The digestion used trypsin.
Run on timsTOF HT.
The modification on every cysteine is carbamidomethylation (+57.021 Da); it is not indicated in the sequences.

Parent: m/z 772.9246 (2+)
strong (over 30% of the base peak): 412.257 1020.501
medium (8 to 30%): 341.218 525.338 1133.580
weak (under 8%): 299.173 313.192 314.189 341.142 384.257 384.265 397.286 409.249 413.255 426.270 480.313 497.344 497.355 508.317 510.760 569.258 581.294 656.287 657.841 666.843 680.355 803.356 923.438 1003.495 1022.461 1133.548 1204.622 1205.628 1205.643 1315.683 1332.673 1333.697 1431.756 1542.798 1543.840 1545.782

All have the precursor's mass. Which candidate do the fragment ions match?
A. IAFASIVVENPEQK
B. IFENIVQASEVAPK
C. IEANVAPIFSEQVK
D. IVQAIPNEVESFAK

Pick D, IVQAIPNEVESFAK.

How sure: almost certain
Peaks accounted for:
mz,ion
299.173,int VQA
341.218,b3
384.257,a4
412.257,b4
497.344,a5
508.317,b5-NH3
510.760,y9(2+)
525.338,b5
569.258,int PNEVE
581.294,y5
656.287,int PNEVES
657.841,y12-H2O(2+)
666.843,y12(2+)
680.355,y6
923.438,y8
1020.501,y9
1133.580,y10
1204.622,y11
1205.628,y11+i
1332.673,y12
1431.756,y13